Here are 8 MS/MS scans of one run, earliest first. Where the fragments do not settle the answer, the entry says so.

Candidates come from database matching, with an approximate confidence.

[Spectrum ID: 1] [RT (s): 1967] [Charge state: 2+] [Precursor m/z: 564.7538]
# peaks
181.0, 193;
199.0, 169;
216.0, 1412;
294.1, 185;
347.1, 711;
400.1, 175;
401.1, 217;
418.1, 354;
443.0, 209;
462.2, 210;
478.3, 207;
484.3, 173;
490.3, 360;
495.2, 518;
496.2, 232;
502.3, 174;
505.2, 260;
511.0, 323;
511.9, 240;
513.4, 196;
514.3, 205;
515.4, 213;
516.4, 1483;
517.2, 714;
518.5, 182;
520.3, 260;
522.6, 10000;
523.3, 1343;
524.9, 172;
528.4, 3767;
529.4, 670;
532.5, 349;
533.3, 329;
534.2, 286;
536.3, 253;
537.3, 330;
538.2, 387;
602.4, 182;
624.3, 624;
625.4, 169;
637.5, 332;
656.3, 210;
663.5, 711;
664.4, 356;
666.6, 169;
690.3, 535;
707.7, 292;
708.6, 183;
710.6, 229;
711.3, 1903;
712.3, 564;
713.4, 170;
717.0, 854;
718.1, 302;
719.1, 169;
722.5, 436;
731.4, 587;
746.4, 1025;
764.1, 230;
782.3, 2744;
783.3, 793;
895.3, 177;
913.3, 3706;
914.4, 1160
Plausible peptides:
1. SQMASESNFK	99%
Monoisotopic mass: 1127.4917 Da; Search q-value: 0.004
Explained peaks:
- 216.0: b2
- 294.1: y2
- 347.1: b3
- 401.1: b4-NH3
- 418.1: b4
- 495.2: y4
- 496.2: y4 isotope
- 505.2: b5
- 624.3: y5
- 625.4: y5 isotope
- 711.3: y6
- 712.3: y6 isotope
- 782.3: y7
- 783.3: y7 isotope
- 913.3: y8
- 914.4: y8 isotope

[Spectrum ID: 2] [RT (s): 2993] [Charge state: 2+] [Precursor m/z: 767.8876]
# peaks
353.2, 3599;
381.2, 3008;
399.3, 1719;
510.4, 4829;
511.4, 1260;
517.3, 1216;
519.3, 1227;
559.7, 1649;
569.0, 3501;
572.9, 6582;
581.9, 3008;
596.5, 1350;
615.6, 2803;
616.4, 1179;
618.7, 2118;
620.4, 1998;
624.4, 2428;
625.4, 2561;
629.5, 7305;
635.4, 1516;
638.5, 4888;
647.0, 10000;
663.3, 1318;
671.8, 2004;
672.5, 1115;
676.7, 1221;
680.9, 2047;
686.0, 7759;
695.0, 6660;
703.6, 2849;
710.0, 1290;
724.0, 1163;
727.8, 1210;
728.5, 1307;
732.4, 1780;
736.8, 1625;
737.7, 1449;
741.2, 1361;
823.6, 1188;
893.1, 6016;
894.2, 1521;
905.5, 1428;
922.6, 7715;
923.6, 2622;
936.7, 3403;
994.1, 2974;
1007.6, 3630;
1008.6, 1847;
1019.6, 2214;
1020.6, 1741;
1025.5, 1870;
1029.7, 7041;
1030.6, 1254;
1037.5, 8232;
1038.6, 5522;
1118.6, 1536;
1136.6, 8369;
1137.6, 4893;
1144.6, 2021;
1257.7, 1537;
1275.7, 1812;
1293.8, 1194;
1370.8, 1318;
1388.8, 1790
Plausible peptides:
1. ELGVVDC(+57.02)HDHLIK	99%
Monoisotopic mass: 1533.7610 Da; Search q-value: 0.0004
Explained peaks:
- 381.2: b4-H2O
- 399.3: b4
- 510.4: y4
- 511.4: y4 isotope
- 519.3: y8²⁺
- 569.0: y9²⁺
- 581.9: b10²⁺
- 625.4: y5
- 638.5: b11²⁺
- 647.0: y11²⁺
- 695.0: b12²⁺
- 703.6: y12²⁺
- 922.6: y7
- 923.6: y7 isotope
- 1019.6: y8-H2O
- 1020.6: y8-H2O isotope
- 1025.5: b9
- 1037.5: y8
- 1038.6: y8 isotope
- 1118.6: y9-H2O
- 1136.6: y9
- 1137.6: y9 isotope
- 1144.6: b10-H2O
- 1257.7: b11-H2O
- 1275.7: b11
- 1370.8: b12-H2O
- 1388.8: b12 or y12-NH3

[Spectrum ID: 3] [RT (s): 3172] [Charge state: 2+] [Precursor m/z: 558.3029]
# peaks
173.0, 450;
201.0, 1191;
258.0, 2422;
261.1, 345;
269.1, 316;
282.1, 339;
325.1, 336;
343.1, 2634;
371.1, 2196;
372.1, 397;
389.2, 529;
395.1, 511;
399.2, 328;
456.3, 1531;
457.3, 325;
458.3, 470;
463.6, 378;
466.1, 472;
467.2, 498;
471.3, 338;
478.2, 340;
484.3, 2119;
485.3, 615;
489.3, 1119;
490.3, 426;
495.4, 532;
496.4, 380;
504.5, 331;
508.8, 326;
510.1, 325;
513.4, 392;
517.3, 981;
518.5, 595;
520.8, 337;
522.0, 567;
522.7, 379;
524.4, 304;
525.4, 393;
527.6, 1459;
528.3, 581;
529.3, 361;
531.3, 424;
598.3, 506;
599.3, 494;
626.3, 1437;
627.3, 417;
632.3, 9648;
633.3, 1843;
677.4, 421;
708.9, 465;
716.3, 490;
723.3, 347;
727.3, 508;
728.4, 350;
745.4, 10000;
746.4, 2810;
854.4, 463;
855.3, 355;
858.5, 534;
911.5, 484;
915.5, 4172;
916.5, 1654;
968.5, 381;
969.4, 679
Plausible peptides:
1. AEGLIN(+0.98)QLEK	80%
2. AEGLINQ(+0.98)LEK	20%
The site of the modification is ambiguous.
Explained peaks, assuming the first:
- 173.0: a2
- 201.0: b2
- 258.0: b3
- 343.1: a4
- 371.1: b4
- 389.2: y3
- 456.3: a5
- 484.3: b5
- 485.3: b5 isotope
- 517.3: y4
- 522.7: y9²⁺
- 599.3: b6
- 632.3: y5
- 633.3: y5 isotope
- 745.4: y6
- 746.4: y6 isotope
- 858.5: y7
- 915.5: y8
- 916.5: y8 isotope
- 969.4: b9

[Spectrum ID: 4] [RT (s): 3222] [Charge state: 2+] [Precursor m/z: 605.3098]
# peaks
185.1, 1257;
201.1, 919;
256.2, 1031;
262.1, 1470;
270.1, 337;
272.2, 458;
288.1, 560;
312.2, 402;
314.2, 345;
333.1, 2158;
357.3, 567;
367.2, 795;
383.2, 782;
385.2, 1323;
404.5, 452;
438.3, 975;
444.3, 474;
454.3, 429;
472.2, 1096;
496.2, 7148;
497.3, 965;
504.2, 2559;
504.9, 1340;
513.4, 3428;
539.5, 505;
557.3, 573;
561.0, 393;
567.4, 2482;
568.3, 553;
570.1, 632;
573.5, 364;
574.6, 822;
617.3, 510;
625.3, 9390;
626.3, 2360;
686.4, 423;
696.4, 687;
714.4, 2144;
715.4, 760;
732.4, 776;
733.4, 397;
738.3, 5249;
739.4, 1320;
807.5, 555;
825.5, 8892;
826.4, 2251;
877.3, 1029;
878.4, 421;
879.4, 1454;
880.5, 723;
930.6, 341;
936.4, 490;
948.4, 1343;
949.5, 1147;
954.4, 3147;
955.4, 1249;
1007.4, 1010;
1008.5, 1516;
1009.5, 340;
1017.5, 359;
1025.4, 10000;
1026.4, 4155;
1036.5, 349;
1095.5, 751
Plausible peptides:
1. AIAESLEYASR	99%
Monoisotopic mass: 1208.6037 Da; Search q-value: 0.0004
Explained peaks:
- 185.1: b2
- 256.2: b3
- 262.1: y2
- 333.1: y3
- 357.3: a4
- 367.2: b4-H2O
- 385.2: b4
- 444.3: a5
- 454.3: b5-H2O
- 472.2: b5
- 496.2: y4
- 497.3: y4 isotope
- 504.2: y9-H2O²⁺
- 513.4: y9²⁺
- 557.3: a6
- 567.4: b6-H2O
- 625.3: y5
- 626.3: y5 isotope
- 686.4: a7
- 696.4: b7-H2O
- 714.4: b7
- 715.4: b7 isotope
- 738.3: y6
- 739.4: y6 isotope
- 807.5: y7-H2O
- 825.5: y7
- 826.4: y7 isotope
- 877.3: b8
- 878.4: b8 isotope
- 930.6: b9-H2O
- 936.4: y8-H2O
- 948.4: b9
- 954.4: y8
- 955.4: y8 isotope
- 1007.4: y9-H2O
- 1008.5: y9-NH3
- 1009.5: y9-NH3 isotope
- 1017.5: b10-H2O
- 1025.4: y9
- 1026.4: y9 isotope

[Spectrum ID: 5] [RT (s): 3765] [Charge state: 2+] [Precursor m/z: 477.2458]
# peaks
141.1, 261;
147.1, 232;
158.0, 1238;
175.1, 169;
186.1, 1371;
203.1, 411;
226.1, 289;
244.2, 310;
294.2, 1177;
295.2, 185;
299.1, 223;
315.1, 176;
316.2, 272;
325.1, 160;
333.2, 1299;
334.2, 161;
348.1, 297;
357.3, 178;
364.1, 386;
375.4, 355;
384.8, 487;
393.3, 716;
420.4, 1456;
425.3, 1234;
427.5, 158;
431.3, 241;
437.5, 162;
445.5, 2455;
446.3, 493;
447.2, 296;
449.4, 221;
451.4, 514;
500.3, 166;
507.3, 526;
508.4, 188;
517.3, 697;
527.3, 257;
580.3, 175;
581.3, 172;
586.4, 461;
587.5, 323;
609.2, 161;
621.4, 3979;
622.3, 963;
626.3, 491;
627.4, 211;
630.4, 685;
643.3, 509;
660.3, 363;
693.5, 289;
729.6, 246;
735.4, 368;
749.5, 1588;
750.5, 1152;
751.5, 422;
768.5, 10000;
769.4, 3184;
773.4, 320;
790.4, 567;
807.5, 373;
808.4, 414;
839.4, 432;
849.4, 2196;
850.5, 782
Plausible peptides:
1. NAFNNVFK	99%
Monoisotopic mass: 952.4767 Da; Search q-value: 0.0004
Explained peaks:
- 147.1: y1
- 158.0: a2
- 186.1: b2
- 294.2: y2
- 315.1: b3-H2O
- 316.2: b3-NH3
- 333.2: b3
- 384.8: y6²⁺
- 393.3: y3
- 420.4: y7²⁺
- 447.2: b4
- 507.3: y4
- 508.4: y4 isotope
- 621.4: y5
- 622.3: y5 isotope
- 643.3: b6-NH3
- 660.3: b6
- 768.5: y6
- 769.4: y6 isotope
- 790.4: b7-NH3
- 807.5: b7
- 839.4: y7

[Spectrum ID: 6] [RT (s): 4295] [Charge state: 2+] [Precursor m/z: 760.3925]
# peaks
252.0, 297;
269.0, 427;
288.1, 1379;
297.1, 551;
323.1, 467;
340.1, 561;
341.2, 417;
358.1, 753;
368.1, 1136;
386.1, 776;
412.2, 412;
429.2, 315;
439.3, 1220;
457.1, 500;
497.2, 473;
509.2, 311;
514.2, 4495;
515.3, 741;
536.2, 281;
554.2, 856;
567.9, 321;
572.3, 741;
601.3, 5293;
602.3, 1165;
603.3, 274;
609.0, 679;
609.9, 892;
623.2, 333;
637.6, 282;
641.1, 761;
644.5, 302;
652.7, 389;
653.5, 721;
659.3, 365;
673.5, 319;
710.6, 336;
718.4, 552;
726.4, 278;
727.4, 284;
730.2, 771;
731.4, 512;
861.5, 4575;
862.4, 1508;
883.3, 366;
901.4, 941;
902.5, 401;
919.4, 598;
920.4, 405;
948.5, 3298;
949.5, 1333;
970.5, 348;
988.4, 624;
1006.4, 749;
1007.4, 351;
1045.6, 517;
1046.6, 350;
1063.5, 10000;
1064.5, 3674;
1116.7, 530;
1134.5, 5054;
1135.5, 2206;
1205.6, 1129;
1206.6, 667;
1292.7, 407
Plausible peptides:
1. VGASAAN(+0.98)SIFSPEIR	99%
Monoisotopic mass: 1518.7678 Da; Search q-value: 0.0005
Explained peaks:
- 288.1: y2
- 297.1: b4-H2O
- 358.1: a5
- 368.1: b5-H2O
- 386.1: b5
- 429.2: a6
- 439.3: b6-H2O
- 457.1: b6
- 497.2: y4-NH3
- 514.2: y4
- 515.3: y4 isotope
- 554.2: b7-H2O
- 567.9: y10²⁺
- 572.3: b7
- 601.3: y5
- 602.3: y5 isotope
- 659.3: b8
- 861.5: y7
- 862.4: y7 isotope
- 901.4: b10-H2O
- 919.4: b10
- 920.4: b10 isotope
- 948.5: y8
- 949.5: y8 isotope
- 988.4: b11-H2O
- 1006.4: b11
- 1007.4: b11 isotope
- 1045.6: y9-H2O
- 1046.6: y9-H2O isotope
- 1063.5: y9
- 1064.5: y9 isotope
- 1134.5: y10
- 1135.5: y10 isotope
- 1205.6: y11
- 1206.6: y11 isotope
- 1292.7: y12

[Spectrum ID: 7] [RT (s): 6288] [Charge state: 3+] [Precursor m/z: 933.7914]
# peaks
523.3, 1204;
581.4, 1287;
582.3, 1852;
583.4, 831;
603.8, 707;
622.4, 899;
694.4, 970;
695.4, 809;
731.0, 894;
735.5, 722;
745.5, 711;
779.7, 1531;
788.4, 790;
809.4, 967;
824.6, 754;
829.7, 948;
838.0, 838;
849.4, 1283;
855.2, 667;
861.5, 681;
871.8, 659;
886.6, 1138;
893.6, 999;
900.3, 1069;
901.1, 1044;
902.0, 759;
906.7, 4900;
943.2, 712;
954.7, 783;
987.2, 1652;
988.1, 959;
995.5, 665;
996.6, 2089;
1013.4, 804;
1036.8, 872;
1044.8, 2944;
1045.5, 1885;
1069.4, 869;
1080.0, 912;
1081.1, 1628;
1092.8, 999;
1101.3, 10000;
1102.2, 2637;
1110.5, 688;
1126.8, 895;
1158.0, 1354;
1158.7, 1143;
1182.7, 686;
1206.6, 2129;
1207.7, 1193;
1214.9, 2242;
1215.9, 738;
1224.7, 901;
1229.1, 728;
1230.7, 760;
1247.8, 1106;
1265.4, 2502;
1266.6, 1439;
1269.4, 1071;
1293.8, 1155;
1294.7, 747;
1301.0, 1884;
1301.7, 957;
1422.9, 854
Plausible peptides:
1. QAATNIIDSDNVIESPIFNIVNM(+15.99)DK and a sodium ion in place of a proton (+21.982 Da), position not fixed by the fragments	90%
Explained peaks:
- 523.3: y4
- 581.4: b6-H2O
- 582.3: b6-NH3
- 583.4: b6-NH3 isotope
- 622.4: y5
- 694.4: b7-H2O
- 735.5: y6
- 788.4: b15-H2O²⁺
- 849.4: y7
- 886.6: a9
- 893.6: b17-H2O²⁺
- 987.2: y17²⁺
- 996.6: y8
- 1044.8: y18²⁺
- 1101.3: y19²⁺
- 1158.0: y20²⁺
- 1206.6: y10
- 1207.7: y10 isotope
- 1214.9: y21²⁺
- 1265.4: y22²⁺
- 1293.8: y11
- 1294.7: y11 isotope
- 1301.0: y23²⁺
- 1422.9: y12

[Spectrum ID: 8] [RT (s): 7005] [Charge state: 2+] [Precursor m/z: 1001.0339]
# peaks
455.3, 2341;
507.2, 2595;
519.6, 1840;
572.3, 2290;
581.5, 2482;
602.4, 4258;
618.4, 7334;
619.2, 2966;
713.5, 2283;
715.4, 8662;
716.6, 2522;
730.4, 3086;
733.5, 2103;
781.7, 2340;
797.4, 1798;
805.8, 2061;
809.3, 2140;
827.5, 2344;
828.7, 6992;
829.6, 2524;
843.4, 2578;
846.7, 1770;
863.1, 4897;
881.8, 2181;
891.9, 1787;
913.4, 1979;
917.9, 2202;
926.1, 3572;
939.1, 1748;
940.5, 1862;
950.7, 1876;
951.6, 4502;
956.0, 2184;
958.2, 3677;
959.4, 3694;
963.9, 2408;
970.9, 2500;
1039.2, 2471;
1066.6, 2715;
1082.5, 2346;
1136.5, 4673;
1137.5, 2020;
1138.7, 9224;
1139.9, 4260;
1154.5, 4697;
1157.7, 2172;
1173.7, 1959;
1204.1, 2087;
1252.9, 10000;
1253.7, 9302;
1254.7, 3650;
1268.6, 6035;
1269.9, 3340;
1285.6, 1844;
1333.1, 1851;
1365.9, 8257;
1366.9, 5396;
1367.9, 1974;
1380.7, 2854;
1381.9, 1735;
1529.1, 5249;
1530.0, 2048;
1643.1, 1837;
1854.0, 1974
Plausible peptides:
1. QSAANYLNFYILDQVLK via the M+1 peak	99%
Monoisotopic mass: 1999.0415 Da; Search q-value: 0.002
Explained peaks:
- 455.3: b5-NH3
- 602.4: y5
- 618.4: b6-NH3
- 619.2: b6-NH3 isotope
- 715.4: y6
- 716.6: y6 isotope
- 730.4: b7-H2O
- 828.7: y7
- 829.6: y7 isotope
- 1138.7: y9
- 1139.9: y9 isotope
- 1252.9: y10
- 1253.7: y10 isotope
- 1365.9: y11
- 1366.9: y11 isotope
- 1529.1: y12
- 1530.0: y12 isotope
- 1643.1: y13

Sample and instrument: Species in the dataset: Mesomycoplasma hyopneumoniae 232 and Mycoplasma feriruminatoris. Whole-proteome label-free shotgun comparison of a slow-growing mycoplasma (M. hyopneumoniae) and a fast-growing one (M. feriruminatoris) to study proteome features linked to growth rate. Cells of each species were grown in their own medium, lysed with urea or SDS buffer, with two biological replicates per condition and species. Experimental condition: strain: 232; material: cells; medium: Hayflick medium without glucose with 0.5% sodium pyruvate; time: 48 h growth. The digesting enzyme was trypsin. Spectra were acquired by CID fragmentation; the instrument was LTQ Orbitrap Velos. Fragments were measured at unit resolution, so match them within 0.5 m/z.